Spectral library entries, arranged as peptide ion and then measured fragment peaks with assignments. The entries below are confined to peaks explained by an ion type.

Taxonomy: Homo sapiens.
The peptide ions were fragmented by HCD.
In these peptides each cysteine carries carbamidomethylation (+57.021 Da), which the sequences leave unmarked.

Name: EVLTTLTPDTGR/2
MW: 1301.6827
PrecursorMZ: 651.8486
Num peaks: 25
175.119 13 y1
187.144 100 LT-CO internal
197.128 9 LT-H2O internal
201.123 83 a2
211.107 16 b2-H2O
215.139 36 LT internal
229.118 54 b2
298.175 15 LTT-H2O internal
316.187 4 LTT internal
324.191 12 b3-H2O
333.187 51 y3
342.201 10 b3
425.239 10 b4-H2O
448.214 4 y4
526.283 7 b5-H2O
528.239 12 y5-NH3
545.266 69 y5
646.314 62 y6
741.386 5 y7-H2O
759.397 49 y7
842.435 6 y8-H2O
860.445 62 y8
943.484 7 y9-H2O
961.492 73 y9
1074.577 36 y10
Conf.: 0.99

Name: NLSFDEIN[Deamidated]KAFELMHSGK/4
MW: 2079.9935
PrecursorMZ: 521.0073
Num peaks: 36
110.072 11 H immonium
120.082 69 F immonium
129.103 22 y1-H2O
147.114 8 y1
200.140 97 a2
207.114 100 SF-CO internal
211.109 6 b2-NH3
217.082 6 DE-CO internal
228.135 21 b2
235.109 22 SF internal
244.130 8 N[Deamidated]K internal
245.077 20 DE internal
263.105 9 FD internal
291.167 21 y3
350.135 8 SFD internal
392.197 6 y7-H2O++
410.214 7 y4-H2O
428.227 27 y4
510.254 9 y9++
540.598 13 y14+++
559.268 29 y5
574.307 11 y10++
589.620 10 y15+++
618.633 9 y16+++
631.818 17 y11++
672.346 23 y6
688.360 21 y12++
743.875 11 y13-H2O++
752.878 20 y13++
801.392 31 y7
810.398 80 y14++
883.925 8 y15++
927.450 7 y16++
948.461 24 y8
1019.505 21 y9
1262.623 6 y11
Conf.: 0.99

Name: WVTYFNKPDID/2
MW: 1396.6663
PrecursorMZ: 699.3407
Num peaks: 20
136.075 4 Y immonium
159.092 18 W immonium
213.087 8 PD internal
237.123 11 TY-CO internal
243.144 7 NK internal
258.160 100 a2
262.119 4 FN internal
265.118 8 TY internal
286.155 39 b2
369.192 8 b3-H2O
387.203 15 b3
390.214 5 FNK internal
454.267 6 KPDI internal
459.209 20 y4
532.259 6 b4-H2O
587.304 10 y5
701.344 16 y6
848.413 29 y7
1011.476 17 y8
1112.526 57 y9
Conf.: 0.99

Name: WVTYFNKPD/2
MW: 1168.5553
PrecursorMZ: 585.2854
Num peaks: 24
120.081 3 F immonium
136.076 2 Y immonium
159.092 21 W immonium
173.129 11 VT-CO internal
201.123 6 VT internal
231.097 29 y2
237.124 3 y4++
243.146 15 NK internal
258.160 100 a2
262.119 3 FN internal
265.118 7 TY internal
286.155 32 b2
359.194 8 y3
369.192 3 b3-H2O
387.203 10 b3
390.214 14 FNK internal
425.180 3 YFN internal
473.235 6 y4
526.231 9 TYFN internal
553.278 3 YFNK internal
620.308 16 y5
783.367 17 y6
884.415 58 y7
983.482 2 y8
Conf.: 0.99

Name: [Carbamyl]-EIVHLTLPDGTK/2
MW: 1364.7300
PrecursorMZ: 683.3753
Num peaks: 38
102.055 7 E immonium
110.072 70 H immonium
129.102 14 y1-H2O
130.086 16 y1-NH3
145.061 10 a1
147.113 29 y1
173.056 87 b1
215.139 11 LT internal
223.156 12 HL-CO internal
237.135 16 VH internal
248.162 7 y2
251.151 27 HL internal
258.146 11 a2
286.140 63 b2
287.173 7 y3-H2O
305.183 58 y3
350.220 9 IVH internal
352.198 9 HLT internal
371.155 6 PDGT internal
385.210 16 b3
451.267 6 VHLT internal
465.282 9 HLTL internal
482.271 7 y9-H2O++
491.273 39 y9++
494.272 7 a4
499.252 20 y5-H2O
517.262 100 y5
522.267 26 b4
630.347 17 y6
635.354 10 b5
713.383 8 y7-H2O
718.390 13 b6-H2O
731.394 45 y7
831.478 7 b7-H2O
844.479 46 y8
963.529 8 y9-H2O
981.540 33 y9
1080.607 8 y10
Conf.: 0.99

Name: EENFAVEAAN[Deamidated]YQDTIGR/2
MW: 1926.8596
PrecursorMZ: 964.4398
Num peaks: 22
120.081 28 F immonium
136.076 21 Y immonium
232.141 21 y2
259.094 22 b2
333.156 24 NFA internal
355.124 69 b3-H2O
373.139 29 b3
446.275 34 y4
502.195 34 b4-H2O
573.230 23 b5-H2O
574.219 11 b5-NH3
591.243 21 b5
689.352 20 y6
852.421 93 y7
967.448 76 y8
1038.476 51 y9
1109.512 61 y10
1220.545 20 y11-H2O
1238.564 100 y11
1337.639 66 y12
1408.655 29 y13
1409.659 34 y13 13C
Conf.: 0.99